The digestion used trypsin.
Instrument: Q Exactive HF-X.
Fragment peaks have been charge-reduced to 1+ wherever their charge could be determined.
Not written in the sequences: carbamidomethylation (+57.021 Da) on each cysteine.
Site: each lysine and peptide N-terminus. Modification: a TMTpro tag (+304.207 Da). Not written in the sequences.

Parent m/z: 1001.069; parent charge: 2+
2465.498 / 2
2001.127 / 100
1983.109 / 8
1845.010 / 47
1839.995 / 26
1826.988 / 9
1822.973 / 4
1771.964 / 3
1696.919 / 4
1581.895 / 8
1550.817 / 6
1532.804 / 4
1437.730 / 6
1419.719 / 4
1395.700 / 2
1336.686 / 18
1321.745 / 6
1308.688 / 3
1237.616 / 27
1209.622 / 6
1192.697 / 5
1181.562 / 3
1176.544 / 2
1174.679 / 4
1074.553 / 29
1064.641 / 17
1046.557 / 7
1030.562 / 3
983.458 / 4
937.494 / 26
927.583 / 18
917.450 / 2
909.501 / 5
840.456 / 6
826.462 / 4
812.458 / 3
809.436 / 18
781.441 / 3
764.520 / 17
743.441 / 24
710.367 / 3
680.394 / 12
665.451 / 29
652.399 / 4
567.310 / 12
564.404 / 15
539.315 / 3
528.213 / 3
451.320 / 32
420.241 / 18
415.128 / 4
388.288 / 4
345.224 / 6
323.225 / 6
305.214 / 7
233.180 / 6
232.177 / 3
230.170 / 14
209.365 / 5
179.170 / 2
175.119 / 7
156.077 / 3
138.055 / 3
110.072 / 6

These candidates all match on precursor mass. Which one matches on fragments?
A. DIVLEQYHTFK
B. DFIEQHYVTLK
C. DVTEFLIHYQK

Answer: B, DFIEQHYVTLK.

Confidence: secure
Interpreted peaks: 110.07 = immonium H, 305.21 = intact tag, 420.24 = b1, 451.32 = y1, 539.32 = a2, 564.40 = y2, 567.31 = b2, 652.40 = a3, 665.45 = y3, 680.39 = b3, 710.37 = b9-H2O²⁺, 764.52 = y4, 781.44 = a4, 809.44 = b4, 909.50 = a5, 927.58 = y5, 937.49 = b5, 1046.56 = a6, 1064.64 = y6, 1074.55 = b6, 1174.68 = y7-H2O, 1192.70 = y7, 1209.62 = a7, 1237.62 = b7, 1308.69 = a8, 1321.75 = y8, 1336.69 = b8, 1419.72 = b9-H2O, 1437.73 = b9, 1532.80 = b10-H2O, 1550.82 = b10, 1581.90 = y10, 2001.13 = prec